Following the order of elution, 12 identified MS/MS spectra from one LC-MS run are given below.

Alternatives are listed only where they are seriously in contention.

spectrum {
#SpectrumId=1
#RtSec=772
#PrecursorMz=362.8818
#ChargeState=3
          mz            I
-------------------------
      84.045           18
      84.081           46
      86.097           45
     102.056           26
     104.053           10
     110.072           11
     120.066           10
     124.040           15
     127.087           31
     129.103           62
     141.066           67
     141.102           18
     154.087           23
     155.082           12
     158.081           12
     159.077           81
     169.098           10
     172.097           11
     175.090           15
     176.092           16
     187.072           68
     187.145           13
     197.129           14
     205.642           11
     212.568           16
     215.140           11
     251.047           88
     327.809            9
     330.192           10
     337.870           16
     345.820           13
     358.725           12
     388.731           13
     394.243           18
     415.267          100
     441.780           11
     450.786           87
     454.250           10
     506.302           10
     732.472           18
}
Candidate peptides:
- GEAPTKRKSL (90%)
Precursor mass error: +3.9 ppm
Bonds covered: 3 of 9
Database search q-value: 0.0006
Precursor neutral mass: 1085.624 Da
Identified fragments: 84.045 (immonium E-H2O), 84.081 (immonium K-NH3), 86.097 (immonium L/I), 102.056 (immonium E), 159.077 (a2), 187.072 (b2), 415.267 (y7++), 441.780 (y8-H2O++), 450.786 (y8++), 506.302 (y9-H2O++), 732.472 (y6)

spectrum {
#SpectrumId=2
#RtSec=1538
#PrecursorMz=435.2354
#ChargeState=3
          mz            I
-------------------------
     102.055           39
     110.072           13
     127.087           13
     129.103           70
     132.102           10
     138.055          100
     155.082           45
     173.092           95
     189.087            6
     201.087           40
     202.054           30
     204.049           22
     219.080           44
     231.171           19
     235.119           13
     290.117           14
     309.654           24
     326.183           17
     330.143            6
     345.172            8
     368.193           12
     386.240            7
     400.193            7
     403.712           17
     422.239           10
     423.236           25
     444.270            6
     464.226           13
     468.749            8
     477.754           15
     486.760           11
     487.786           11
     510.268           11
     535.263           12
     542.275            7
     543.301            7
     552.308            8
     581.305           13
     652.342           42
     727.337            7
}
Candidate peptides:
- AEESGGQKSAKVL (90%)
Precursor mass error: +4.9 ppm
Bonds covered: 5 of 12
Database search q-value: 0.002
Precursor neutral mass: 1302.684 Da
Identified fragments: 102.055 (immonium E), 132.102 (y1), 173.092 (a2), 201.087 (b2), 231.171 (y2), 330.143 (int. SGGQ), 386.240 (int. SAKV), 444.270 (y9++), 487.786 (y10++), 543.301 (y11-H2O++), 552.308 (y11++)
Looks chimeric with: AM[Oxidation]AASPHAV, 2+, precursor 435.71. Ions: 219.080 (b2), 290.117 (b3), 326.183 (y3), 423.236 (y4), 510.268 (y5), 581.305 (y6), 652.342 (y7)

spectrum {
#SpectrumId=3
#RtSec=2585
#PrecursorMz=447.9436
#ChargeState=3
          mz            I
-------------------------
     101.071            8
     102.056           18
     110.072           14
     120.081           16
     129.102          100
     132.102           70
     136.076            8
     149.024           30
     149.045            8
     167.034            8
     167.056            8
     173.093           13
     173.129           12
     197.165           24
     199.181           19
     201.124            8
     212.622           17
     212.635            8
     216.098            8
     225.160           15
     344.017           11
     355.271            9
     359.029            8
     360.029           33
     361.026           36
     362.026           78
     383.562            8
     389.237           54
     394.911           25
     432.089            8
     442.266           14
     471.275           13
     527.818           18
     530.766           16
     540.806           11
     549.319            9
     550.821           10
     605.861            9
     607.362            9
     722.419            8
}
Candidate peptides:
- KLIQEKKDNLL (99%)
Precursor mass error: +4.6 ppm
Bonds covered: 5 of 10
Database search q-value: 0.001
Precursor neutral mass: 1340.809 Da
Identified fragments: 101.071 (immonium Q), 102.056 (immonium E), 132.102 (y1), 225.160 (b2-NH3), 355.271 (b3), 442.266 (p-NH3+++), 540.806 (b9-NH3++), 549.319 (b9++), 550.821 (y9++), 605.861 (b10++), 607.362 (y10++)

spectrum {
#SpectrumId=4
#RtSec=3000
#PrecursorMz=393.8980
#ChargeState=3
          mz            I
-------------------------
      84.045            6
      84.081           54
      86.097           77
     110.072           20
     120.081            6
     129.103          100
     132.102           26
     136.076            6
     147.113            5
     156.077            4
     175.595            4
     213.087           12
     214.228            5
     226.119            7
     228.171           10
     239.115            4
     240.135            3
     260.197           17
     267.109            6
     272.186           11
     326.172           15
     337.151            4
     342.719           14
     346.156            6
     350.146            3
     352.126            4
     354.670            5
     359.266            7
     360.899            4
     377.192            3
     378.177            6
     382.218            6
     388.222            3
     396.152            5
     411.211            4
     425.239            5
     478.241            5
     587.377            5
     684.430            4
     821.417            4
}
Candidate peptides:
- KEHTPDIVKL (99%)
Precursor mass error: +5.3 ppm
Bonds covered: 6 of 9
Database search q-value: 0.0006
Precursor neutral mass: 1178.672 Da
Identified fragments: 84.045 (immonium E-H2O), 84.081 (immonium K-NH3), 86.097 (immonium L/I), 110.072 (immonium H), 132.102 (y1), 213.087 (int. PD), 228.171 (int. VK), 239.115 (int. HT), 240.135 (b2-H2O), 260.197 (y2), 267.109 (int. EH), 326.172 (int. PDI), 342.719 (y6++), 346.156 (b6-NH3++), 354.670 (b6++), 359.266 (y3), 377.192 (b3-H2O), 378.177 (b3-NH3), 388.222 (p-NH3+++), 411.211 (b7++), 425.239 (int. PDIV), 478.241 (b4-H2O), 587.377 (y5), 684.430 (y6), 821.417 (b7)

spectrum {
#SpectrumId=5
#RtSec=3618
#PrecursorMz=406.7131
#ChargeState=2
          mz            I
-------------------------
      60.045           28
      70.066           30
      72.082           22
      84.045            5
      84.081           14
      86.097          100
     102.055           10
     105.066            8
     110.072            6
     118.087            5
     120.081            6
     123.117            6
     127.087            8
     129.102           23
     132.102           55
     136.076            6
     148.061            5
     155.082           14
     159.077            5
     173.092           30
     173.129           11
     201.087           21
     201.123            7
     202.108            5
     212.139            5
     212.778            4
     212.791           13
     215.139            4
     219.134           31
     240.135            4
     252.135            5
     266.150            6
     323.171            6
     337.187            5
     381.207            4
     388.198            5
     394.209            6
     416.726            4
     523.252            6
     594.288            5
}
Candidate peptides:
- AEGPPAASL (85%)
- GPPAPSSSL (15%)
Precursor mass error: +5.0 ppm
Bonds covered: 4 of 8
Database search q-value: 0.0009
Precursor neutral mass: 811.412 Da
Identified fragments for the leading candidate: 60.045 (immonium S), 70.066 (immonium P), 84.045 (immonium E-H2O), 86.097 (immonium L/I), 102.055 (immonium E), 127.087 (int. GP-CO), 132.102 (y1), 155.082 (int. GP), 159.077 (int. AS), 173.092 (a2), 201.087 (b2), 201.123 (y2-H2O), 219.134 (y2), 240.135 (int. PAA), 252.135 (int. GPP), 266.150 (int. PPA), 323.171 (int. GPPA), 337.187 (int. PPAA), 523.252 (b6), 594.288 (b7)

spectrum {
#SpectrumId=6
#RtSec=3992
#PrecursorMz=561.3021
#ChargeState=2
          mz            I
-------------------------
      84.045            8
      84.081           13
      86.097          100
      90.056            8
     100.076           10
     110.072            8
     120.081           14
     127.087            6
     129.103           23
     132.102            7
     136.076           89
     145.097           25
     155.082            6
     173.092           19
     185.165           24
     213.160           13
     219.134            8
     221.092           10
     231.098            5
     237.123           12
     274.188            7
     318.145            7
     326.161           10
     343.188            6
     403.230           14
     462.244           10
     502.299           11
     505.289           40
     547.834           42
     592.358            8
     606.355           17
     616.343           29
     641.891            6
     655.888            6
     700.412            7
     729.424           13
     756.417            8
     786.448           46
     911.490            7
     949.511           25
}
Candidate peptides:
- ATYGLNVERV (99%)
Precursor mass error: +1.8 ppm
Bonds covered: 7 of 9
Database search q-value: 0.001
Precursor neutral mass: 1120.590 Da
Identified fragments: 84.045 (immonium E-H2O), 86.097 (immonium L/I), 100.076 (y1-H2O), 136.076 (immonium Y), 145.097 (a2), 155.082 (b2-H2O), 173.092 (b2), 221.092 (int. YG), 274.188 (y2), 318.145 (b3-H2O), 403.230 (y3), 502.299 (y4), 616.343 (y5), 729.424 (y6), 786.448 (y7), 949.511 (y8)

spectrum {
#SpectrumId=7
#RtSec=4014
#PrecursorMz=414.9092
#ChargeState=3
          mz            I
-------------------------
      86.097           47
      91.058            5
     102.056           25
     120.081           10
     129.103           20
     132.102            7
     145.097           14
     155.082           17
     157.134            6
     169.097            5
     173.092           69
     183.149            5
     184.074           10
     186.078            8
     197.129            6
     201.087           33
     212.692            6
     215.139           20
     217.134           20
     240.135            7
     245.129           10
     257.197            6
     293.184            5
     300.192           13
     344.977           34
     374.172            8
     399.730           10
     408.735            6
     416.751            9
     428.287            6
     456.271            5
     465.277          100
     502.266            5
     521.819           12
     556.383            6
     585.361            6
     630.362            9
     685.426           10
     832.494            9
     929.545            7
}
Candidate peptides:
- AEIPFEKKPAL (99%)
Precursor mass error: +3.1 ppm
Bonds covered: 8 of 10
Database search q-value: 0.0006
Precursor neutral mass: 1241.706 Da
Identified fragments: 86.097 (immonium L/I), 102.056 (immonium E), 120.081 (immonium F), 132.102 (y1), 169.097 (int. PA), 173.092 (a2), 201.087 (b2), 217.134 (int. PF-CO), 245.129 (int. PF), 257.197 (int. KK), 300.192 (y3), 374.172 (int. PFE), 416.751 (y7++), 428.287 (y4), 456.271 (y8-H2O++), 465.277 (y8++), 502.266 (int. PFEK), 521.819 (y9++), 556.383 (y5), 630.362 (int. PFEKK), 685.426 (y6), 832.494 (y7), 929.545 (y8)

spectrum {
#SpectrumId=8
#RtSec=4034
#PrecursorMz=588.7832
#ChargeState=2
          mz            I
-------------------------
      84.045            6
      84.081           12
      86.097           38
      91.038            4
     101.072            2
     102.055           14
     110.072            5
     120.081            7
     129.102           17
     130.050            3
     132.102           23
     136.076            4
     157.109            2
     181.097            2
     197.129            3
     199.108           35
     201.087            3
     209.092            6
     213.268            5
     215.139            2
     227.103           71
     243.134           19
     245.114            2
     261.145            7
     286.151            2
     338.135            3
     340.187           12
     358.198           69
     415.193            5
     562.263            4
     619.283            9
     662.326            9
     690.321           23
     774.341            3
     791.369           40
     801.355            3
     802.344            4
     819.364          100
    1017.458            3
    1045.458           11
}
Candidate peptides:
- REEFGAEPEL (99%)
Precursor mass error: +5.1 ppm
Bonds covered: 8 of 9
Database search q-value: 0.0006
Precursor neutral mass: 1175.552 Da
Identified fragments: 84.045 (immonium E-H2O), 86.097 (immonium L/I), 102.055 (immonium E), 120.081 (immonium F), 132.102 (y1), 199.108 (int. EP-CO), 201.087 (int. AE), 209.092 (int. EP-H2O), 227.103 (int. EP), 243.134 (y2-H2O), 261.145 (y2), 286.151 (b2), 340.187 (y3-H2O), 358.198 (y3), 415.193 (b3), 562.263 (b4), 619.283 (b5), 662.326 (a6), 690.321 (b6), 791.369 (a7), 801.355 (b7-H2O), 802.344 (b7-NH3), 819.364 (b7), 1017.458 (a9), 1045.458 (b9)

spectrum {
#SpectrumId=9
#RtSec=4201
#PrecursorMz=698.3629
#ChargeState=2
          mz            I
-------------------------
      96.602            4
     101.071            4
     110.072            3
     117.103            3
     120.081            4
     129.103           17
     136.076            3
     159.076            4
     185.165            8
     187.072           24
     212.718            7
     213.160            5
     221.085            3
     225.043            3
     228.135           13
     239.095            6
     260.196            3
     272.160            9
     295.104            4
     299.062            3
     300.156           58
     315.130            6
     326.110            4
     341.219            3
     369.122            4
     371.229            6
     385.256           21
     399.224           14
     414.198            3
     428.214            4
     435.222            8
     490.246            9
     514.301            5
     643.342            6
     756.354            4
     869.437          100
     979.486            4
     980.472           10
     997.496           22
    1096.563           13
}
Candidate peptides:
- GEIVQPEEEPRL (99%)
Precursor mass error: +5.1 ppm
Bonds covered: 7 of 11
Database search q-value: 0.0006
Precursor neutral mass: 1394.711 Da
Identified fragments: 101.071 (immonium Q), 159.076 (a2), 185.165 (int. IV-CO), 187.072 (b2), 213.160 (int. IV), 228.135 (int. VQ), 272.160 (a3), 300.156 (b3), 341.219 (int. IVQ), 371.229 (a4), 385.256 (y3), 399.224 (b4), 435.222 (y7++), 490.246 (y8-H2O++), 514.301 (y4), 643.342 (y5), 869.437 (y7), 979.486 (y8-H2O), 980.472 (y8-NH3), 997.496 (y8), 1096.563 (y9)

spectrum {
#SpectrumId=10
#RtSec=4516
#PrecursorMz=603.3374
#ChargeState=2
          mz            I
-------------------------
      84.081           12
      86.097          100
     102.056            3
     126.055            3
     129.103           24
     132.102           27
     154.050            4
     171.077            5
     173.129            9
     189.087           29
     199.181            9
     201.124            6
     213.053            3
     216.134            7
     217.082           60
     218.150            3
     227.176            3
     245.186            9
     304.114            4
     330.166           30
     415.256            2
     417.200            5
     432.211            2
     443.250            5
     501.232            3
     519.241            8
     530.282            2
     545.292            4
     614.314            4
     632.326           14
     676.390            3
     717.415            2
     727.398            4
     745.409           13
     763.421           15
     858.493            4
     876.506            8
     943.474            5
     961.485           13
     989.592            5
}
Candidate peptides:
- SELISKSSEIL (99%)
Precursor mass error: +4.3 ppm
Bonds covered: 7 of 10
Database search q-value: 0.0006
Precursor neutral mass: 1204.660 Da
Identified fragments: 84.081 (immonium K-NH3), 86.097 (immonium L/I), 102.056 (immonium E), 132.102 (y1), 173.129 (int. IS-CO), 189.087 (a2), 201.124 (int. IS), 216.134 (int. SK), 217.082 (b2), 227.176 (y2-H2O), 245.186 (y2), 304.114 (int. SSE), 330.166 (b3), 415.256 (a4), 417.200 (int. SSEI), 432.211 (int. KSSE), 443.250 (b4), 530.282 (b5), 676.390 (y6), 717.415 (a7), 727.398 (b7-H2O), 745.409 (b7), 763.421 (y7), 858.493 (y8-H2O), 876.506 (y8), 943.474 (b9-H2O), 961.485 (b9), 989.592 (y9)

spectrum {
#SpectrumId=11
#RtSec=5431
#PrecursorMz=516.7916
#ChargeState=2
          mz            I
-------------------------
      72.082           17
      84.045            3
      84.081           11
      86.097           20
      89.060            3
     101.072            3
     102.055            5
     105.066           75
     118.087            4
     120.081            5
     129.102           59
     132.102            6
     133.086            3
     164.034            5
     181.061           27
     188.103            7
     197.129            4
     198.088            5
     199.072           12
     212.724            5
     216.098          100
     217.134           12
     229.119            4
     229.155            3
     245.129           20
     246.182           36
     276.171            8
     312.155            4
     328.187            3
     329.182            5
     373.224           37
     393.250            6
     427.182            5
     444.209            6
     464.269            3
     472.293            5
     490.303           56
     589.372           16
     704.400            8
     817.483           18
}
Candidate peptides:
- SQLDVPFKV (99%)
Precursor mass error: +3.4 ppm
Bonds covered: 7 of 8
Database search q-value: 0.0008
Precursor neutral mass: 1031.569 Da
Identified fragments: 72.082 (immonium V), 84.045 (immonium Q-NH3), 84.081 (immonium K-NH3), 86.097 (immonium L/I), 101.072 (immonium Q), 118.087 (y1), 120.081 (immonium F), 188.103 (a2), 197.129 (int. VP), 198.088 (b2-H2O), 199.072 (b2-NH3), 216.098 (b2), 217.134 (int. PF-CO), 229.119 (int. LD), 229.155 (y2-NH3), 245.129 (int. PF), 246.182 (y2), 276.171 (int. FK), 312.155 (b3-NH3), 328.187 (int. LDV), 329.182 (b3), 373.224 (int. PFK), 393.250 (y3), 427.182 (b4-NH3), 444.209 (b4), 464.269 (y8-H2O++), 472.293 (y4-H2O), 490.303 (y4), 589.372 (y5), 704.400 (y6), 817.483 (y7)

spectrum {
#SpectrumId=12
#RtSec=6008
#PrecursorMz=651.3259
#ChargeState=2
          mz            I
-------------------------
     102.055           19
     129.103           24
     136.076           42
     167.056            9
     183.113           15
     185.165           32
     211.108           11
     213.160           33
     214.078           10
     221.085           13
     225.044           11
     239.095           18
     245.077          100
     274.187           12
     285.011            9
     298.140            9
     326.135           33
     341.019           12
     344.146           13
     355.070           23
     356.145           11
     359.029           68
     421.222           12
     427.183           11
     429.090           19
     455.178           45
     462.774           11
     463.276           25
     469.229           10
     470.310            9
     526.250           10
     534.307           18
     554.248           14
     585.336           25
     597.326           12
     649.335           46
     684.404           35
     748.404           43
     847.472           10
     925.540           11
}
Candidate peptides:
- [Gln->pyro-Glu]-QVDEVVDIM[Oxidation]RV (99%)
Precursor mass error: +3.0 ppm
Bonds covered: 8 of 10
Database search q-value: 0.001
Precursor neutral mass: 1300.637 Da
Identified fragments: 102.055 (immonium E), 183.113 (a2), 211.108 (b2), 274.187 (y2), 298.140 (a3), 326.135 (b3), 344.146 (int. VDE), 421.222 (y3), 427.183 (a4), 455.178 (b4), 470.310 (y4-CH4SO), 526.250 (a5), 534.307 (y4), 554.248 (b5), 585.336 (y5-CH4SO), 649.335 (y5), 684.404 (y6-CH4SO), 748.404 (y6), 847.472 (y7)

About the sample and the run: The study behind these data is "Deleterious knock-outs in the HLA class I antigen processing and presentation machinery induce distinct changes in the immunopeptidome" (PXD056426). Sample: Homo sapiens. Sample conditions: strain: HAP1; material: cultured cells; extract: HLA class I immunopeptides (W6/32 immunoprecipitation). No protease was added before measurement. Note that the data were acquired on Q Exactive HF with HCD fragmentation.